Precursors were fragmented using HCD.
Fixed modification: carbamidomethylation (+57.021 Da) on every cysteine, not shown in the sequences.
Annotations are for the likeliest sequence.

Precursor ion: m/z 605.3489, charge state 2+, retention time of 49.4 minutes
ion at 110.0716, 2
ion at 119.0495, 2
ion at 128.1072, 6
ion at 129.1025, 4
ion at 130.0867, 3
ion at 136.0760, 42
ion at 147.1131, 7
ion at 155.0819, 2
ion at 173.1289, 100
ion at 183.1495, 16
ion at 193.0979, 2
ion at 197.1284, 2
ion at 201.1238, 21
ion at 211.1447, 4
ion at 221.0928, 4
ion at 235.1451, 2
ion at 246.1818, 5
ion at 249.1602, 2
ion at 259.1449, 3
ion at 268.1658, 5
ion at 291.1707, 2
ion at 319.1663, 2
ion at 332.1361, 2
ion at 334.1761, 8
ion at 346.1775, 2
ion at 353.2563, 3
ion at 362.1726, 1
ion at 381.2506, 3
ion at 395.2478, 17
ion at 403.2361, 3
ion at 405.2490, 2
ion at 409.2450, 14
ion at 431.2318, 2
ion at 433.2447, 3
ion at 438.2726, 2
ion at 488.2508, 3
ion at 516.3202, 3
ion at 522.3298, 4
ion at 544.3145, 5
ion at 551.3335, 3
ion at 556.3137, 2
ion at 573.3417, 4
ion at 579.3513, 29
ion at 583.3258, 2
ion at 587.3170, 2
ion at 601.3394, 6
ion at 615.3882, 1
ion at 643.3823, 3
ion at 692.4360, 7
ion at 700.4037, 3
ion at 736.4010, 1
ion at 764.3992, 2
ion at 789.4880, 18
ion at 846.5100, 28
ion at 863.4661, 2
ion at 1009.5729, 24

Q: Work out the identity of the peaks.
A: 147.11 -> y1 +K, 246.18 -> y2 +V, 409.25 -> y3 +Y, 522.33 -> y4 +I, 579.35 -> y5 +G, 692.44 -> y6 +I, 789.49 -> y7 +P, 395.25 -> y7^2+, 846.51 -> y8 +G, 1009.57 -> y9 +Y, 201.12 -> b2 +SI, 129.10 -> y1-H2O, 130.09 -> y1-NH3, 346.18 -> b3-H2O, 173.13 -> a2, 155.08 -> GP internal, 183.15 -> PI-CO internal, 193.10 -> YG-CO internal, 211.14 -> PI internal, 221.09 -> YG internal, 268.17 -> GPI internal, 334.18 -> IYG internal, 381.25 -> PIGI internal, 431.23 -> IYGP internal, 433.24 -> GIYV internal, 544.31 -> PIGIY internal, 643.38 -> PIGIYV internal, 136.08 -> imm. Y

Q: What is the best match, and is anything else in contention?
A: SIYGPIGIYVK
Confidence: 0.99

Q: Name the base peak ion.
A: Ion: a2. m/z: 173.1289. Corresponds to the first 2 residues (SI), charge 1+, minus CO.